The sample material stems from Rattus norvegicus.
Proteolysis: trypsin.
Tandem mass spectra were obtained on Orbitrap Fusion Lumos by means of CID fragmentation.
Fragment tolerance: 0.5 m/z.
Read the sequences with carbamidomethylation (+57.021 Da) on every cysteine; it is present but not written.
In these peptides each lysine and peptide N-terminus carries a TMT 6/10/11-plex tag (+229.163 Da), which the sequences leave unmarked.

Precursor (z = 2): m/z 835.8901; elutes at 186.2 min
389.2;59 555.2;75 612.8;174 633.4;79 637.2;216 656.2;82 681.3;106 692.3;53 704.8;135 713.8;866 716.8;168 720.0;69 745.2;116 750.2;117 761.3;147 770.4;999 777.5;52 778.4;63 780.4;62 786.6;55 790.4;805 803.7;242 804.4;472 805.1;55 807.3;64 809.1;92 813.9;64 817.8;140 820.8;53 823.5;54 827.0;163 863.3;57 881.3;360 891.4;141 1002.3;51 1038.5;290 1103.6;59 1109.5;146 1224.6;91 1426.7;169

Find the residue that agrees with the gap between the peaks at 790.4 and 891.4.
The spacing comes out at 101.0. That corresponds to threonine (T), residue mass 101.0.

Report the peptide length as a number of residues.
Residue count: 13.

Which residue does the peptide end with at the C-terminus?
Leucine or isoleucine, L/I.

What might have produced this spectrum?
- ADCTITM(+15.99)ADSDLL: 0.99

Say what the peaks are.
633.4 y6, 780.4 y7, 881.3 y8, 790.4 b5, 891.4 b6, 1038.5 b7, 1109.5 b8, 1224.6 b9, 1426.7 b11, 827.0 p-H2O²⁺

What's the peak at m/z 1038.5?
You are looking at b7 at m/z 1038.5, which corresponds to the first 7 residues (ADCTITM), charge 1+.